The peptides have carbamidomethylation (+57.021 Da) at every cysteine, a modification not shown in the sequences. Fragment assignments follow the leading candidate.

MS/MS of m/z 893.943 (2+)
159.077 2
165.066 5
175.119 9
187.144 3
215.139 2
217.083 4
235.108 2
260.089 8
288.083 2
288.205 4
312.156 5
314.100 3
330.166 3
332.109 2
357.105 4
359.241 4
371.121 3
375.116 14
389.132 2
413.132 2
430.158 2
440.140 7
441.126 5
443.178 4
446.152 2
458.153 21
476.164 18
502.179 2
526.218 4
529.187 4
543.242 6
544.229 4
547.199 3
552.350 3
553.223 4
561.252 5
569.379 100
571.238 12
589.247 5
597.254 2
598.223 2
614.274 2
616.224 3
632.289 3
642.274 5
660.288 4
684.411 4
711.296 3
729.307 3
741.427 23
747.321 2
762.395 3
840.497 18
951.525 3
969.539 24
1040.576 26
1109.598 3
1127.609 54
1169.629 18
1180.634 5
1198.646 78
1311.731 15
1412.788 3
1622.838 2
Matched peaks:
- int AS, 159.077
- y_1, 175.119
- int TI-CO, 187.144
- int TI, 215.139
- int DT, 217.083
- b_3, 260.089
- int GDD, 288.083
- y_2, 288.205
- int DTI-H2O, 312.156
- int DDT-H2O, 314.100
- int DTI, 330.166
- int DDT, 332.109
- b_4-H2O, 357.105
- y_3, 359.241
- b_4, 375.116
- int GDDT, 389.132
- b_5-H2O, 458.153
- b_5, 476.164
- y_5-NH3, 552.350
- a_6, 561.252
- y_5, 569.379
- b_6-H2O, 571.238
- b_6, 589.247
- a_7, 632.289
- b_7-H2O, 642.274
- b_7, 660.288
- y_6, 684.411
- b_8-H2O, 729.307
- y_7, 741.427
- b_8, 747.321
- y_8, 840.497
- y_9-H2O, 951.525
- y_9, 969.539
- y_10, 1040.576
- y_11-H2O, 1109.598
- y_11, 1127.609
- y_12-H2O, 1180.634
- y_12, 1198.646
- y_13, 1311.731
- y_14, 1412.788
What it could be:
#1 SGDDTIASAEVGDPLALR | very high, 99%
Elemental formula: C74H123N21O30; Calculated mass: 1785.8745 Da; Residues the ladder does not order: S1-D3, P14-L15

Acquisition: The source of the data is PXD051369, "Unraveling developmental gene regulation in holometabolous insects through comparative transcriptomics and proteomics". The material is from Bombyx mori. Sample details: material: whole animal; time: pupa, day 3 post-pupation; stage: pupa. The proteins had been digested by trypsin. Instrument: Orbitrap Exploris 480 (fragmentation by HCD).